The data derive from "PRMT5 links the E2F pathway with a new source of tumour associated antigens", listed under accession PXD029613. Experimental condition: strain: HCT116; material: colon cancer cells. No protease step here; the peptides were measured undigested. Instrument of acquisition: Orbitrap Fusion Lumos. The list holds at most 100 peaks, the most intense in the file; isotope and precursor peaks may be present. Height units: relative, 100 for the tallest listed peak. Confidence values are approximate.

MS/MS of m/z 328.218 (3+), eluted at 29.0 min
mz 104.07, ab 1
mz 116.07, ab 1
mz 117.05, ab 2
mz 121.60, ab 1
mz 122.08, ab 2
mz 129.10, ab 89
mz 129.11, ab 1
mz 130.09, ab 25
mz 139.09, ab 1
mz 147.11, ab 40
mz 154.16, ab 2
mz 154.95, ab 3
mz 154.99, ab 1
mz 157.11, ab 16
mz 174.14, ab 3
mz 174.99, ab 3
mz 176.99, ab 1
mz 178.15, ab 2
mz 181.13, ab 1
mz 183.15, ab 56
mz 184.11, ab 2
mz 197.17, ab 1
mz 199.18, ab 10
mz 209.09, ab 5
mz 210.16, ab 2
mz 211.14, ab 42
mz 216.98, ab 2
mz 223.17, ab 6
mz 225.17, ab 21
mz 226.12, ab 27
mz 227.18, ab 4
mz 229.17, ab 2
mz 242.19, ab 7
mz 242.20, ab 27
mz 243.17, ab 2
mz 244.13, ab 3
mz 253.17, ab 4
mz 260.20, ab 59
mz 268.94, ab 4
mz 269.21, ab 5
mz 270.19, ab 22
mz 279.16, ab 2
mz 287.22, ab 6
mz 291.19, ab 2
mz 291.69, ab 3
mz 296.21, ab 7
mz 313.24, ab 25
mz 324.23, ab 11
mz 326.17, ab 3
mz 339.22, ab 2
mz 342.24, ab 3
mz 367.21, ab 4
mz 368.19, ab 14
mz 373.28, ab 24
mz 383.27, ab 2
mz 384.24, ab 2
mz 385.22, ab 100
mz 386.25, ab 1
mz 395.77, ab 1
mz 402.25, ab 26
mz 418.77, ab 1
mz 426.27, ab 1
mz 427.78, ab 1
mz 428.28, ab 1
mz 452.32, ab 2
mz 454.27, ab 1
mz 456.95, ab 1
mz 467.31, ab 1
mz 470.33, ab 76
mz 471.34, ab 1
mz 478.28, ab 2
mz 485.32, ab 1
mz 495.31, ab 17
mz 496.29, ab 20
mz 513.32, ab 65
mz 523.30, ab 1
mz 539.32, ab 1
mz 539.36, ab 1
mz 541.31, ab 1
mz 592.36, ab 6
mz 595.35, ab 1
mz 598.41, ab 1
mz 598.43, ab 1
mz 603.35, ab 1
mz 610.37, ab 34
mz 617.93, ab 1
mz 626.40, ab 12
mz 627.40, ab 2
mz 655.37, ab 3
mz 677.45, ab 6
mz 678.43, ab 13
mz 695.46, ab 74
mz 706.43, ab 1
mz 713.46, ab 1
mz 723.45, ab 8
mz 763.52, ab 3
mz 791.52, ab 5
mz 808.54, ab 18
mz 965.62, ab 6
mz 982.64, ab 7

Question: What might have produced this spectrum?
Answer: {"RIDKPILK": "99%"}

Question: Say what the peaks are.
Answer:
ion	m/z
y1-H2O	129.10
a1	129.11
y1-NH3	130.09
y1	147.11
int(PI-CO)	183.15
b3-H2O++	184.11
int(IL-CO)	199.18
int(PI)	211.14
int(IL)	227.18
y2-H2O	242.19
a2	242.20
y2-NH3	243.17
int(DK)	244.13
b2-NH3	253.17
y2	260.20
b2	270.19
int(PIL)	324.23
b3-H2O	367.21
b3-NH3	368.19
y3	373.28
b3	385.22
b7++	418.77
y4-H2O	452.32
int(IDKP)	454.27
y4	470.33
y4 iso1	471.34
a4	485.32
b4-H2O	495.31
b4-NH3	496.29
b4	513.32
b5-H2O	592.36
y5	598.43
b5	610.37
a6	695.46
b6-NH3	706.43
y6	713.46
b6	723.45
prec	982.64

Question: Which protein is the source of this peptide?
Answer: Large ribosomal subunit protein uL2 (RPL8, P62917), residues 174 to 181.

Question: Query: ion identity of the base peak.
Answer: m/z 385.22 is identified as b3, representing the first 3 residues (RID), charge 1+.

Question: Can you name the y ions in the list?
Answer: y1, y2, y3, y4, y5 and y6.